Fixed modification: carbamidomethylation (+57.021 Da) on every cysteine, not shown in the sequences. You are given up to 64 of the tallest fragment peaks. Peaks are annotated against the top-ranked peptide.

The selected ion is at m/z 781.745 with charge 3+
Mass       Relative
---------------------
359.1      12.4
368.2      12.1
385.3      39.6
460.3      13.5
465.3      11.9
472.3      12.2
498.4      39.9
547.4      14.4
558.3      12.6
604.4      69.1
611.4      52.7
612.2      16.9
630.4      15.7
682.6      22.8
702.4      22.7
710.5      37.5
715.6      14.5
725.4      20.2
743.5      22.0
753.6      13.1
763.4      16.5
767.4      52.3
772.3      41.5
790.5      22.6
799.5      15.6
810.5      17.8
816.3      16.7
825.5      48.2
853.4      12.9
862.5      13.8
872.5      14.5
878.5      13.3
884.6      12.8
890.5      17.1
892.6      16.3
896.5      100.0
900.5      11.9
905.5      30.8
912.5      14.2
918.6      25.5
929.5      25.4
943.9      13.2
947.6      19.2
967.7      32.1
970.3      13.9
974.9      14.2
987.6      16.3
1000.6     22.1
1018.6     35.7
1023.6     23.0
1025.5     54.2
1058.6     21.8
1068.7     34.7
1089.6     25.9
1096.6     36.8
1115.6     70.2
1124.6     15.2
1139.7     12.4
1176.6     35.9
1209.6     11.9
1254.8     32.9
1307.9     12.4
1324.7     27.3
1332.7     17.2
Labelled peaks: 385.3 (y3+); 498.4 (y4+); 611.4 (y5+); 710.5 (y6+); 825.5 (y7+); 896.5 (y8+); 967.7 (y9+); 1068.7 (y10+); 1254.8 (y12+); 943.9 (y19++); 630.4 (b7+); 743.5 (b8+); 890.5 (b9+); 947.6 (b10+); 1018.6 (b11+); 1089.6 (b12+); 368.2 (y3-NH3+); 725.4 (b8-H2O+); 872.5 (b9-H2O+); 929.5 (b10-H2O+); 715.6 (b16-H2O++); 612.2 (y5+ 13C)
Peptide call: AAEADATLFGAAGETAADVILPLR - high, 99%
PTMs: none
Calculated mass: 2342.2118 Da
Explained intensity: 42%
Cleavages seen: 15 of 23
Measured neutral mass: 2342.213 Da
Residues the ladder does not order: A1-D5, A6-T7, G13-E14, P22-R24

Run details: Peptides were produced with trypsin as the protease. Instrument | Orbitrap Fusion Lumos. MS2 resolution: low (0.5 m/z tolerance).